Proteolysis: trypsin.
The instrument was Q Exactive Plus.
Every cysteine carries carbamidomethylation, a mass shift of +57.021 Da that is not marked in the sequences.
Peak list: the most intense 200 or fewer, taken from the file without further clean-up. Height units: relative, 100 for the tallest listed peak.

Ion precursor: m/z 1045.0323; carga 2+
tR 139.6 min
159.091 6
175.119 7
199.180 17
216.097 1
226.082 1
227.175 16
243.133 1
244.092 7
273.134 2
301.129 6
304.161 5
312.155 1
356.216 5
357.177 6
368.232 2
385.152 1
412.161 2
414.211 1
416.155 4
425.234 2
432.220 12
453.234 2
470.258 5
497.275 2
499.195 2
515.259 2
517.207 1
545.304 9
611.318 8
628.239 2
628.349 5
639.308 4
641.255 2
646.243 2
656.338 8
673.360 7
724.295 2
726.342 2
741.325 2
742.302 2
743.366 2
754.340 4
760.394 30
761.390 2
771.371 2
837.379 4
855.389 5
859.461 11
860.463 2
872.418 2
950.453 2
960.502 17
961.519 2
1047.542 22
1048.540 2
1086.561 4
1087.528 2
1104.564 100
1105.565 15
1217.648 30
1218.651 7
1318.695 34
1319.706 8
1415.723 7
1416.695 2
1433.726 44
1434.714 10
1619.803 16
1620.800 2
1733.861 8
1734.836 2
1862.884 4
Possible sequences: {"LLENWDTLGSTVSQLQER": "99%"}
Calculated monoisotopic mass: 2088.0487 Da | Precursor error: +0.6 ppm | Share of listed intensity explained: 90% | Backbone bonds with an ion: 16 of 17 | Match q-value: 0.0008 | Measured neutral mass: 2088.050 Da | Termini: one end was not made by the enzyme
What each peak is:
159.091  immonium W
175.119  y1
199.180  a2
216.097  int(SQ)
226.082  int(EN-18)
227.175  b2
243.133  int(LE)
244.092  int(EN)
273.134  int(NW-28)
301.129  int(NW)
304.161  y2
356.216  b3
357.177  int(LEN)
414.211  y3-18
416.155  int(NWD)
432.220  y3
453.234  b4-17
470.258  b4
517.207  int(NWDT)
545.304  y4
628.349  a5
639.308  b5-17
656.338  b5
673.360  y5
743.366  y6-17
754.340  b6-17
760.394  y6
771.371  b6
855.389  b7-17
859.461  y7
860.463  y7 13C
872.418  b7
960.502  y8
1047.542  y9
1048.540  y9 13C
1086.561  y10-18
1087.528  y10-17
1104.564  y10
1105.565  y10 13C
1217.648  y11
1218.651  y11 13C
1318.695  y12
1319.706  y12 13C
1415.723  y13-18
1416.695  b13
1433.726  y13
1619.803  y14
1620.800  y14 13C
1733.861  y15
1862.884  y16